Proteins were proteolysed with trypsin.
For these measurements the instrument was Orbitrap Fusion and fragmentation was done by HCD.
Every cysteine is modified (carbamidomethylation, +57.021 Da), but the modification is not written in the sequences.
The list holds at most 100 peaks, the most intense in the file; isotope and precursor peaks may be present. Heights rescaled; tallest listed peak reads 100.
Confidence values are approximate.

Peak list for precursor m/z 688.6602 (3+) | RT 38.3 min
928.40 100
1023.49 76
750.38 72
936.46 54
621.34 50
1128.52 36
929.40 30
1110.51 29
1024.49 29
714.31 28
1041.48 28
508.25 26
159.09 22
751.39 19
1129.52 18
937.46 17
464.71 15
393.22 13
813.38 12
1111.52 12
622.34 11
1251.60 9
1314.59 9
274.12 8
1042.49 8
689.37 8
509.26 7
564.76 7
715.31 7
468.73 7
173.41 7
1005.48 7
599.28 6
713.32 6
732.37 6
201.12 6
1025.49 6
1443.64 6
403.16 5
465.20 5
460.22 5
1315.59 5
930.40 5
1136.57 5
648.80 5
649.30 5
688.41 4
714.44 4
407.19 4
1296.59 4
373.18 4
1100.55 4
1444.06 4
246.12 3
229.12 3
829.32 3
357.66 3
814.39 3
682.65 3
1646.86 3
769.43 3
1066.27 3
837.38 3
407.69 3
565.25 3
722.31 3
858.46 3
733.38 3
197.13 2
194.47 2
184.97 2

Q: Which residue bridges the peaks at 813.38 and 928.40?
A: A residue mass of 115.03, that of aspartate (D), matches the observed gap of 115.02.

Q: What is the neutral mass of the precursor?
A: M = (m/z − 1.00728) × 3 = 2062.959 Da.

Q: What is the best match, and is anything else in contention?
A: TRDPEDVDISWEIDAFR, very high, 99%

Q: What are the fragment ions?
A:
ion	m/z
b8	928.40
y8	1023.49
y6	750.38
y7	936.46
y5	621.34
b10	1128.52
b8 isotope	929.40
b10-H2O	1110.51
y8 isotope	1024.49
b6	714.31
b9	1041.48
y4	508.25
immonium W	159.09
y6 isotope	751.39
b10 isotope	1129.52
y7 isotope	937.46
b8++	464.71
y3	393.22
b7	813.38
b10-H2O isotope	1111.52
y5 isotope	622.34
y10	1251.60
b11	1314.59
int SW	274.12
b9 isotope	1042.49
y4 isotope	509.26
b10++	564.76
b6 isotope	715.31
y7++	468.73
y8-H2O	1005.48
b5	599.28
b12-H2O++	713.32
y6-H2O	732.37
int IS	201.12
y8 2nd isotope	1025.49
b12	1443.64
int SWE	403.16
y7-NH3++	460.22
b11 isotope	1315.59
b8 2nd isotope	930.40
y9	1136.57
b11-H2O++	648.80
b11-H2O++ isotope	649.30
b7++	407.19
b11-H2O	1296.59
b3	373.18
int SW-CO	246.12
int DI	229.12
b6++	357.66
precursor-H2O+++	682.65
b7++ isotope	407.69

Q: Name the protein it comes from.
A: Putative oxidoreductase (FEAC_05060, A0A0D8FWX2), residues 29 to 45.

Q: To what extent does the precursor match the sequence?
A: The error is -0.4 ppm, given a calculated m/z of 688.6605.

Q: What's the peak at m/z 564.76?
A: The ion observed at m/z 564.76 is b10++. It represents the first 10 residues (TRDPEDVDIS), charge 2+.

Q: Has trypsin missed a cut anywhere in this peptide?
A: Missed cleavage count: 1; located after R2.